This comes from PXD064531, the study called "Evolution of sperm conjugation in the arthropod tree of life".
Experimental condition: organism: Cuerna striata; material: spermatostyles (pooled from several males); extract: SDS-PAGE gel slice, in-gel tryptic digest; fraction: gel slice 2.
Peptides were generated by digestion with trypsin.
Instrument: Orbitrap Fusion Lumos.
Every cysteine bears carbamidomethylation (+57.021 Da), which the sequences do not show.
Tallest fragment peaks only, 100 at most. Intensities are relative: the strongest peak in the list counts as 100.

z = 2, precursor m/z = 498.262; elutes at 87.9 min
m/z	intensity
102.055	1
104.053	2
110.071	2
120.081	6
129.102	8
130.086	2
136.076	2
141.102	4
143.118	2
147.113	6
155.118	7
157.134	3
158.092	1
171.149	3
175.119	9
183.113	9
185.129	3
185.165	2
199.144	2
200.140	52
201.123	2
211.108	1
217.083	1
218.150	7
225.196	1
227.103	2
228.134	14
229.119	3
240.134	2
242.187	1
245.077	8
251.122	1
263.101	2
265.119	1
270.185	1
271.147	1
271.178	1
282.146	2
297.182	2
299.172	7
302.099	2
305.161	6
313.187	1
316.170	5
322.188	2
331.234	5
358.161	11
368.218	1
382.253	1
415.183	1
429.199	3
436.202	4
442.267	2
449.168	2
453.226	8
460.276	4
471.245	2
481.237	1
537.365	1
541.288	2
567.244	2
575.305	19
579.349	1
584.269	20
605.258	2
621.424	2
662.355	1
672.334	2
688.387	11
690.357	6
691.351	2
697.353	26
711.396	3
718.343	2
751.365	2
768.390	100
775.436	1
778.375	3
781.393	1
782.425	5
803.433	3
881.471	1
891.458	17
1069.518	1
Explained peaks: 175.119 = y1 +R; 322.188 = y2 +F; 453.226 = y3 +M; 584.269 = y4 +M; 697.353 = y5 +L; 768.390 = y6 +A; 881.471 = y7 +I; 228.134 = b2 +NI; 299.172 = b3 +A; 158.092 = y1-NH3; 305.161 = y2-NH3; 436.202 = y3-NH3; 567.244 = y4-NH3; 751.365 = y6-NH3; 211.108 = b2-NH3; 282.146 = b3-NH3; 200.140 = a2; 271.178 = a3; 157.134 = int. IA-CO; 185.129 = int. IA; 316.170 = int. ALM; 104.053 = imm(M); 120.081 = imm(F)
Suggested sequence: NIALMMFR, probability 0.99
Elemental formula: C44H74N12O10S2
Intensity explained: 57%
Bond coverage: 7 of 7
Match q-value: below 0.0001
Protein: Heat shock protein 83 (g.21321, A0A1B6GQM9)
Position in protein: 714-721
Looks chimeric with: IKFDEGLIDELAK (3+), giving 147.113 = y1; 218.150 = y2; 242.187 = b2; 331.234 = y3; 460.276 = y4; 575.305 = y5; 688.387 = y6; 803.433 = b7